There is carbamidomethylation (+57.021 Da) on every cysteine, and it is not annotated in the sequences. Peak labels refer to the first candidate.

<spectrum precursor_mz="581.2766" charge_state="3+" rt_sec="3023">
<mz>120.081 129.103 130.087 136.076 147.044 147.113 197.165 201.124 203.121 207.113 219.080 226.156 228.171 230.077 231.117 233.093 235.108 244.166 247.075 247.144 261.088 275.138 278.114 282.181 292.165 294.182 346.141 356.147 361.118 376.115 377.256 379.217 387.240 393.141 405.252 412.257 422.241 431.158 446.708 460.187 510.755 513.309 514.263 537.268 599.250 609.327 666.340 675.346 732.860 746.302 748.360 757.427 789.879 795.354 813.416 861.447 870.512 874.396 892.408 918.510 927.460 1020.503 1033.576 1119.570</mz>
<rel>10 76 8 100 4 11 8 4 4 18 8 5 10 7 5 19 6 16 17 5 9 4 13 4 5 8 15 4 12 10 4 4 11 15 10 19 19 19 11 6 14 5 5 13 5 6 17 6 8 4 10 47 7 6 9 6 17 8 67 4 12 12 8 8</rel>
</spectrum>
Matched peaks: 120.081 [imm F] | 129.103 [y(1)-H2O+] | 130.087 [y(1)-NH3+] | 136.076 [imm Y] | 147.113 [y(1)+] | 203.121 [MV-CO internal] | 219.080 [DM-CO internal] | 226.156 [KP internal] | 228.171 [VK internal] | 230.077 [ND internal] | 231.117 [MV internal] | 247.075 [DM internal] | 261.088 [b(2)-NH3+] | 278.114 [b(2)+] | 294.182 [y(2)+] | 346.141 [DMV internal] | 356.147 [PEE internal] | 361.118 [NDM internal] | 376.115 [b(3)-NH3+] | 393.141 [b(3)+] | 422.241 [y(4)+] | 446.708 [y(8)++] | 460.187 [NDMV internal] | 510.755 [y(9)++] | 537.268 [y(5)+] | 666.340 [y(12)-H2O++] | 675.346 [y(12)++] | 732.860 [y(13)++] | 789.879 [y(14)++] | 795.354 [y(7)+] | 874.396 [y(8)-H2O+] | 892.408 [y(8)+] | 1020.503 [y(9)+] | 1119.570 [y(10)+]
ID: YNDMVVKPEEN(+0.98)GAFK
Estimated confidence: 99%
Modifications: deamidation on N11 | Formula: C77H116N18O26S | Calculated monoisotopic mass: 1740.8029 Da | Precursor error: +2.9 ppm | Explained intensity: 65% | Backbone bonds with an ion: 11 of 14 | Source protein: Dipeptidase (PBR_2039, D8DWK5) | Protein positions: 480-494 | Organism: Segatella baroniae | Observed mass: 1740.808 Da

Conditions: The specimen is from Segatella baroniae B14. Sample details: strain: B14; material: cells; medium: M2-B. The digest was prepared with trypsin. Instrument: Q Exactive HF, HCD.